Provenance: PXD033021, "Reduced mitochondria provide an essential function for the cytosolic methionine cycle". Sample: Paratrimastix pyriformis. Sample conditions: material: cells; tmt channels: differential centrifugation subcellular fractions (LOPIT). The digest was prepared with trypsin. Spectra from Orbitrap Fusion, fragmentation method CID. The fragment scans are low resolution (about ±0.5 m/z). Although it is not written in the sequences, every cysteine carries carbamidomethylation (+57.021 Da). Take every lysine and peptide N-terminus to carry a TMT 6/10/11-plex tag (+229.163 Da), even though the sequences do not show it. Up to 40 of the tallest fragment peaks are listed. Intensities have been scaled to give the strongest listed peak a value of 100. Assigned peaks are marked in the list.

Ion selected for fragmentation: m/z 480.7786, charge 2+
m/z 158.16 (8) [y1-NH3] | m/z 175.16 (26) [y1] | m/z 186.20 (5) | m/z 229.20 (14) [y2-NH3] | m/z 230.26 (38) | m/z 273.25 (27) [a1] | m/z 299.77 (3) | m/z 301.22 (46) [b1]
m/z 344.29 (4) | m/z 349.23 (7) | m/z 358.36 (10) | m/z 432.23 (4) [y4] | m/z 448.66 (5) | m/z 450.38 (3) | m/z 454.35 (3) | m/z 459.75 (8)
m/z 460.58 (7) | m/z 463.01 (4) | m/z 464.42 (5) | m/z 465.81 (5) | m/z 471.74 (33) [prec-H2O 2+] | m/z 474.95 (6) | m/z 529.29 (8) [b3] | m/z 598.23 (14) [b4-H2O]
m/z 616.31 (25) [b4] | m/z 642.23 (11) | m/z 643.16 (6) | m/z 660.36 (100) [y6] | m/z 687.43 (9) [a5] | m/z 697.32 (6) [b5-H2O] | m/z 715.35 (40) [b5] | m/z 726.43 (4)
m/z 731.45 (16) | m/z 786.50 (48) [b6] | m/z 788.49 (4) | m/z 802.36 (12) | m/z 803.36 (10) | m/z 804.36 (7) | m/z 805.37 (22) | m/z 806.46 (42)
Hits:
* APMSVAR: very strong
Formula: C38[13C]4H74N11[15N]O11S
Calculated monoisotopic mass: 959.5425 Da
Matched intensity: 62%
Cleavages seen: 5 of 6
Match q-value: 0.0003
From protein: 60S ribosomal protein L18-2 (PAPYR_6502, A0ABQ8UIS3)